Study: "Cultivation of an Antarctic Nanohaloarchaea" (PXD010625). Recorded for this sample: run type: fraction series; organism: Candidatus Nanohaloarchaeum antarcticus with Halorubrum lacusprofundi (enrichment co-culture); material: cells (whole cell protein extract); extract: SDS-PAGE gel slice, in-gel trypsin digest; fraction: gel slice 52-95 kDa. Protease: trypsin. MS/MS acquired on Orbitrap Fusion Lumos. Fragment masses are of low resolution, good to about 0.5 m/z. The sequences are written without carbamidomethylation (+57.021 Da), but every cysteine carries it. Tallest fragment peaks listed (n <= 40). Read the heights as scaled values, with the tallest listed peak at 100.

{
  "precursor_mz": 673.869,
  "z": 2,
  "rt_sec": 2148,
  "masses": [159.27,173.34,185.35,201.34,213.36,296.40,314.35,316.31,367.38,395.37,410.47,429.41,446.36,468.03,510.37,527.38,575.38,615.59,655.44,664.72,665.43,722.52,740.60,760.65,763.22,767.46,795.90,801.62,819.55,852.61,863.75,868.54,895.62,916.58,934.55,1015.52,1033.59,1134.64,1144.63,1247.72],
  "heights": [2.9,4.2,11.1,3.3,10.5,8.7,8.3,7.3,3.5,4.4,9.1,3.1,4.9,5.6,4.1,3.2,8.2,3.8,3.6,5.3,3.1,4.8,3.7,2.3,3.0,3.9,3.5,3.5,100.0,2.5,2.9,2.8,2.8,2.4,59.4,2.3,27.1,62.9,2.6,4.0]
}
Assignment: VLTVDPFETVAR
ID confidence: 0.99
Elemental formula: C61H99N15O19
Share of listed intensity explained: 84%
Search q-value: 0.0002
Observed mass: 1345.723 Da
What each peak is:
y7	819.55
y10	1134.64
y8	934.55
y9	1033.59
a2	185.35
b2	213.36
y7++	410.47
b3-H2O	296.40
b3	314.35
y5	575.38
y8++	468.03
y4	446.36
y6	722.52
b4-H2O	395.37
b5-H2O	510.37
y11	1247.72
y7-H2O	801.62
y4-NH3	429.41
a11	1144.63
y8-H2O	916.58
y9-H2O	1015.52